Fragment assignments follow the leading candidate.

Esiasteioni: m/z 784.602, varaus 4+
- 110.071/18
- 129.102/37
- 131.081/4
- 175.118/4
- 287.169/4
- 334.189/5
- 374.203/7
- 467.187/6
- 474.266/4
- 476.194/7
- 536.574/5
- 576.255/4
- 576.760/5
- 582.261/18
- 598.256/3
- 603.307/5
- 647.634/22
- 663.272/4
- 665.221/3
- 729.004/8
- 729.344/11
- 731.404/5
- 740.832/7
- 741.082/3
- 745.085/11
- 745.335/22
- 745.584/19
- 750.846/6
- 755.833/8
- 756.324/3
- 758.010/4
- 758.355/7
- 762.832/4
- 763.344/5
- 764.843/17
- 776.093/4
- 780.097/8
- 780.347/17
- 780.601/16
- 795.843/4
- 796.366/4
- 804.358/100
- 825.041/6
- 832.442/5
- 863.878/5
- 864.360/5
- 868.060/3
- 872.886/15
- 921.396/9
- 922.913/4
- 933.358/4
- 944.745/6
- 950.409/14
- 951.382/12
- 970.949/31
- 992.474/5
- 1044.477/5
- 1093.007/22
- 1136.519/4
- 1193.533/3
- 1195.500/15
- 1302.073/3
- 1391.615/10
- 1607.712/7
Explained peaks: y14++ 804.358; y17++ 970.949; y17+++ 647.634; y19++ 1093.007; y26++++ isotope 745.335; y26++++ 2nd isotope 745.584; y15+++ 582.261; immonium H 110.071; b14++ 764.843; precursor-NH3++++ 780.347; precursor-NH3++++ isotope 780.601; b11 1195.500; y15++ 872.886; y25+++ 950.409; b9 951.382; y19+++ isotope 729.344; y26++++ 745.085; b13 1391.615; y24+++ 921.396; precursor-H2O++++ 780.097; y13++ 755.833; y19+++ 729.004; b4 374.203; b9++ 476.194; y14 1607.712; b26+++ 944.745; y22+++ 825.041; b9-H2O++ 467.187; y18++ 1044.477; y14+++ 536.574; y9++ 576.760; b8 864.360; internal PVH 334.189; y8 992.474; y6 731.404; y15-H2O++ 863.878; y5 603.307; y7 832.442; b6 663.272; b9-H2O 933.358; y4 474.266; y20++ 1136.519; y1 175.118; y14-NH3++ 795.843; b3 287.169; a2 131.081; y20+++ 758.010; b11++ 598.256; y21++ 1193.533; b14-NH3++ 756.324; y23+++ 868.060
Possible identities:
1) SAKSC(cam)ESNSPFPVHPGTAEC(cam)C(cam)TKEGLER, firm, 99%
Molecular formula: C128H203N39O47S3
Monoisotopic mass: 3134.3856 Da
Intensity explained: 86%
From protein: Vitamin D-binding protein (GC, P02774)
Organism: Homo sapiens
Order not shown by the fragments: S1-A2, P12-V13, G16-E19, G25-L26

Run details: Sample origin: Homo sapiens. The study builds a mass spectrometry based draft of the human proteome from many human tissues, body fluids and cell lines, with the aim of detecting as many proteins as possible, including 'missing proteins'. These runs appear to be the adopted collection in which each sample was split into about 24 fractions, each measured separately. The method of fragmentation was HCD.